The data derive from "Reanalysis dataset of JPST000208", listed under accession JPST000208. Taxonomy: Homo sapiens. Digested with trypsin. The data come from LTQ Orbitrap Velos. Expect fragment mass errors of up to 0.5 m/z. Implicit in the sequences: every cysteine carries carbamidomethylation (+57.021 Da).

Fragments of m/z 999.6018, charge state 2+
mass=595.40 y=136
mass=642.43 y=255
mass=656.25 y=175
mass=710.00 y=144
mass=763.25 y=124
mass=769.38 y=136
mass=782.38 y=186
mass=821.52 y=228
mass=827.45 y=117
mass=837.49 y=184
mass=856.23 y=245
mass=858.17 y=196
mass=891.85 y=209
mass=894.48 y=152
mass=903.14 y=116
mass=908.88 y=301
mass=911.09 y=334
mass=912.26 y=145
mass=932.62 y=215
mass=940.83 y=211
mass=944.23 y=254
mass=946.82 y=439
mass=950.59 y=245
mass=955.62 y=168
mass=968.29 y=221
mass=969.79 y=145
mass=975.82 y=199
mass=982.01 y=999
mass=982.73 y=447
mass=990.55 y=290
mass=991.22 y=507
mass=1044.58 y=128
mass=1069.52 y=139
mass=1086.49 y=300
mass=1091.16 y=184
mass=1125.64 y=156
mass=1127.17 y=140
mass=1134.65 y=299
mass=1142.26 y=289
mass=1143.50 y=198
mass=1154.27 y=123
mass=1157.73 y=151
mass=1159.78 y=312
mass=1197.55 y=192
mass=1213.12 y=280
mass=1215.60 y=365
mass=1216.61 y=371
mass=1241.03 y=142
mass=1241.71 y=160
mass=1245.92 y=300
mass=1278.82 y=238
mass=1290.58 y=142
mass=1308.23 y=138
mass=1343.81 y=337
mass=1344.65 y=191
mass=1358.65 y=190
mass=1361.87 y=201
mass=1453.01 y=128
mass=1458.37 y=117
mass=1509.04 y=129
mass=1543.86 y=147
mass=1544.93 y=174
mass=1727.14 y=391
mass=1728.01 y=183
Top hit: VVGAQSLKEMVSKLKKPR [0.90]
Modified residues: none | Chemical formula: C88H160N26O24S | Calculated monoisotopic mass: 1997.1820 Da | Cleavages seen: 8 of 17 | Measured neutral mass: 1997.189 Da
Fragment ions:
mass=595.40 y=136 annotation=unknown
mass=642.43 y=255 annotation=unknown
mass=656.25 y=175 annotation=unknown
mass=710.00 y=144 annotation=unknown
mass=763.25 y=124 annotation=unknown
mass=769.38 y=136 annotation=y6
mass=782.38 y=186 annotation=unknown
mass=821.52 y=228 annotation=unknown
mass=827.45 y=117 annotation=unknown
mass=837.49 y=184 annotation=unknown
mass=856.23 y=245 annotation=y7
mass=858.17 y=196 annotation=unknown
mass=891.85 y=209 annotation=unknown
mass=894.48 y=152 annotation=b9-H2O
mass=903.14 y=116 annotation=unknown
mass=908.88 y=301 annotation=unknown
mass=911.09 y=334 annotation=unknown
mass=912.26 y=145 annotation=unknown
mass=932.62 y=215 annotation=unknown
mass=940.83 y=211 annotation=unknown
mass=944.23 y=254 annotation=unknown
mass=946.82 y=439 annotation=unknown
mass=950.59 y=245 annotation=unknown
mass=955.62 y=168 annotation=y8
mass=968.29 y=221 annotation=unknown
mass=969.79 y=145 annotation=unknown
mass=975.82 y=199 annotation=unknown
mass=982.01 y=999 annotation=unknown
mass=982.73 y=447 annotation=unknown
mass=990.55 y=290 annotation=parent-H2O^2+
mass=991.22 y=507 annotation=unknown
mass=1044.58 y=128 annotation=unknown
mass=1069.52 y=139 annotation=y9-NH3
mass=1086.49 y=300 annotation=y9
mass=1091.16 y=184 annotation=unknown
mass=1125.64 y=156 annotation=unknown
mass=1127.17 y=140 annotation=unknown
mass=1134.65 y=299 annotation=unknown
mass=1142.26 y=289 annotation=unknown
mass=1143.50 y=198 annotation=unknown
mass=1154.27 y=123 annotation=unknown
mass=1157.73 y=151 annotation=unknown
mass=1159.78 y=312 annotation=unknown
mass=1197.55 y=192 annotation=y10-H2O
mass=1213.12 y=280 annotation=unknown
mass=1215.60 y=365 annotation=y10
mass=1216.61 y=371 annotation=unknown
mass=1241.03 y=142 annotation=unknown
mass=1241.71 y=160 annotation=unknown
mass=1245.92 y=300 annotation=unknown
mass=1278.82 y=238 annotation=unknown
mass=1290.58 y=142 annotation=unknown
mass=1308.23 y=138 annotation=unknown
mass=1343.81 y=337 annotation=y11
mass=1344.65 y=191 annotation=y11 iso1
mass=1358.65 y=190 annotation=unknown
mass=1361.87 y=201 annotation=unknown
mass=1453.01 y=128 annotation=unknown
mass=1458.37 y=117 annotation=unknown
mass=1509.04 y=129 annotation=unknown
mass=1543.86 y=147 annotation=y13
mass=1544.93 y=174 annotation=y13 iso1
mass=1727.14 y=391 annotation=b16
mass=1728.01 y=183 annotation=b16 iso1